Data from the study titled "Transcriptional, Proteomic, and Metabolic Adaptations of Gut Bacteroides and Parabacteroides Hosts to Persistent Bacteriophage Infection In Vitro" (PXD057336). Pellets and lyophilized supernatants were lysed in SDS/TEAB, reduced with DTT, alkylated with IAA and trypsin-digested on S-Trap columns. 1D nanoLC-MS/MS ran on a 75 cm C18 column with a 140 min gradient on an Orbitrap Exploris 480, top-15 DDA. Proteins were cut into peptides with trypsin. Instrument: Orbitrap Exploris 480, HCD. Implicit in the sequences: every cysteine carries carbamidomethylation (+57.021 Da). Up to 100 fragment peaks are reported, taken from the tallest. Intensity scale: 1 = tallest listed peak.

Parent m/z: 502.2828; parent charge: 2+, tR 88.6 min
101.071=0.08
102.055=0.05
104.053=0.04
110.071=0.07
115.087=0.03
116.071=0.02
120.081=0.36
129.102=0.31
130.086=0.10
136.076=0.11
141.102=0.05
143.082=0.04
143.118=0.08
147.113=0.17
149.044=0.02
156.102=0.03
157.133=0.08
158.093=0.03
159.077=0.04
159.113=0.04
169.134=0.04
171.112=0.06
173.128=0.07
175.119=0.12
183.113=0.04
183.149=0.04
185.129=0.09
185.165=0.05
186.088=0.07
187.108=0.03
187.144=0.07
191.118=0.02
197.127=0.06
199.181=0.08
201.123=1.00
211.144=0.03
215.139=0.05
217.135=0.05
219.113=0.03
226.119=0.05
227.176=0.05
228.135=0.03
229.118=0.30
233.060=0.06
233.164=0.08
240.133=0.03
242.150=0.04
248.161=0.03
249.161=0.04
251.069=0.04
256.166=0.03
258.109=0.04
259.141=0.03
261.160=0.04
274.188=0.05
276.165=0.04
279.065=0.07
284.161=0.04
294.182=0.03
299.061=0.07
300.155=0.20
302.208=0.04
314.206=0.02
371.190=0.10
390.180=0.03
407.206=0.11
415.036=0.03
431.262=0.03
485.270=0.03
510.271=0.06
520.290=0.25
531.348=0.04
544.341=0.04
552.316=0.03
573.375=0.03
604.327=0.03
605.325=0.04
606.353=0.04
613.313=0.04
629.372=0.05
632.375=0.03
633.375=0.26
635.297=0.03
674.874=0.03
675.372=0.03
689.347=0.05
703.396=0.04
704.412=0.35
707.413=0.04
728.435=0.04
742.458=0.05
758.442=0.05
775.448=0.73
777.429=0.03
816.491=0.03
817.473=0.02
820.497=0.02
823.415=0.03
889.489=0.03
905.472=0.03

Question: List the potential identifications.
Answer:
* DIAALIMTR, 99%

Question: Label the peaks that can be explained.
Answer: 175.12 (y1); 276.17 (y2); 407.21 (y3); 520.29 (y4); 633.38 (y5); 704.41 (y6); 775.45 (y7); 229.12 (b2); 300.16 (b3); 371.19 (b4); 158.09 (y1-NH3); 259.14 (y2-NH3); 390.18 (y3-NH3); 201.12 (a2); 115.09 (internal AA-CO); 143.08 (internal AA); 157.13 (internal IA-CO); 185.13 (internal IA); 199.18 (internal LI-CO); 227.18 (internal LI); 256.17 (internal IAA); 104.05 (imm(M))